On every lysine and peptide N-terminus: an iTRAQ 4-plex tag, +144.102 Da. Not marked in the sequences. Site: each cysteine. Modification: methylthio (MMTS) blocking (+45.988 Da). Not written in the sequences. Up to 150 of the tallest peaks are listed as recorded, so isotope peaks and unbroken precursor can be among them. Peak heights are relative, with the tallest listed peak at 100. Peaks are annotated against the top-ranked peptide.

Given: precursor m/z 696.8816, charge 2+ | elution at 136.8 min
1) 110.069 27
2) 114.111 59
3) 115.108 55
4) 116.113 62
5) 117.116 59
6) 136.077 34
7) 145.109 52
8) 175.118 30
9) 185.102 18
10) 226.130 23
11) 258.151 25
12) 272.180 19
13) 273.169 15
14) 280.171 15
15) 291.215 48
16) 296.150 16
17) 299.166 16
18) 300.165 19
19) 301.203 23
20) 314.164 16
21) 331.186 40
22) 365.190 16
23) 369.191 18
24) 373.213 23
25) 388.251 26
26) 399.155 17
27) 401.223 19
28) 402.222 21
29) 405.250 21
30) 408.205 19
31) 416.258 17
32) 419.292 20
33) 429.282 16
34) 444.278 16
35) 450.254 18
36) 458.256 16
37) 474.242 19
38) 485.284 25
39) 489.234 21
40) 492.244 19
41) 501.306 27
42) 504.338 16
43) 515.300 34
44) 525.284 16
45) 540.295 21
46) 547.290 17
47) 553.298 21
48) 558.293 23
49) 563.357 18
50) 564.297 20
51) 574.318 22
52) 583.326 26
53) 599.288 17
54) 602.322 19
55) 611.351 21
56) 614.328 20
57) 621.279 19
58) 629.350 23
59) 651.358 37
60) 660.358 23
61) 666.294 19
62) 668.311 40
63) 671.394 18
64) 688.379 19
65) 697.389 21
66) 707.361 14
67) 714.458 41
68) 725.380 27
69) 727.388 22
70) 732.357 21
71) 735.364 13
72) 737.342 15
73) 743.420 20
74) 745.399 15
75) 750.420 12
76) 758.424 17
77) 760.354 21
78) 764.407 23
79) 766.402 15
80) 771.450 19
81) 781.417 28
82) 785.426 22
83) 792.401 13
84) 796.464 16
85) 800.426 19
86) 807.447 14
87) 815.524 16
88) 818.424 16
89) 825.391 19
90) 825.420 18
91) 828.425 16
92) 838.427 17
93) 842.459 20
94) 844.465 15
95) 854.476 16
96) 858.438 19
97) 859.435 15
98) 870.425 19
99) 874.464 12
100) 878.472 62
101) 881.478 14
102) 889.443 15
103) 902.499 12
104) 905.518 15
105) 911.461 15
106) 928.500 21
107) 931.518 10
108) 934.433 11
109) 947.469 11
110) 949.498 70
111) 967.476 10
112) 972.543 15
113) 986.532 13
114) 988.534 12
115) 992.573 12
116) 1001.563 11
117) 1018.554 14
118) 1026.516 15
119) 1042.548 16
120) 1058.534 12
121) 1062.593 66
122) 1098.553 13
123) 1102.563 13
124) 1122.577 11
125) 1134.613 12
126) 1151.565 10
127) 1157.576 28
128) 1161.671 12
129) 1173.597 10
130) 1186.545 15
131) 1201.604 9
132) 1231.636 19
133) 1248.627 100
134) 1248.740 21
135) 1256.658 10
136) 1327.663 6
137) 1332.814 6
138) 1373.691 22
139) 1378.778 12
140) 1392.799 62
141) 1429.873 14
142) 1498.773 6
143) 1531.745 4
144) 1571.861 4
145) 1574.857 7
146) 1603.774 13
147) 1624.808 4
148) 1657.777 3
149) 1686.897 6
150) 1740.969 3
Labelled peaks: 175.12 y1+ +R; 651.36 y5+; 878.47 y7+ +NI; 949.50 y8+ +A; 1062.59 y9+ +L; 331.19 b1+ +W; 444.28 b2+ +L; 515.30 b3+ +A; 629.35 b4+ +N; 905.52 b6+ +IY; 611.35 b4-H2O+; 688.38 prec-NH3++; 136.08 imm. Y; 145.11 whole tag; 114.11 reporter ion; 115.11 reporter ion; 116.11 reporter ion; 117.12 reporter ion
Best candidate: WLANIYELAR
Chance of being right: 99%
PTMs: only the fixed ones
Calculated monoisotopic mass: 1391.7683 Da
Matched intensity: 24%
Bonds covered: 7 of 9
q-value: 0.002
Source protein: Purine nucleoside phosphorylase (pgeF, A0A2W1KTC3)

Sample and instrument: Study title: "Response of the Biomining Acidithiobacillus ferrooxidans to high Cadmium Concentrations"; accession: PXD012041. The sample originates from Acidithiobacillus ferrooxidans ATCC 53993. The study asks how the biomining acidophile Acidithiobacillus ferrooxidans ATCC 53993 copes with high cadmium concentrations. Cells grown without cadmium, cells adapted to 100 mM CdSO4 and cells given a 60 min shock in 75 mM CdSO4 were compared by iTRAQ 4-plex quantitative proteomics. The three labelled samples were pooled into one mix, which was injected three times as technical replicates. Conditions of this sample: strain: ATCC 53993; material: cells; itraq mix: control (114), adapted to 100 mM CdSO4 (115), 60 min shock in 75 mM CdSO4 (116). Protease for the digest: trypsin. Acquisition instrument: TripleTOF 5600.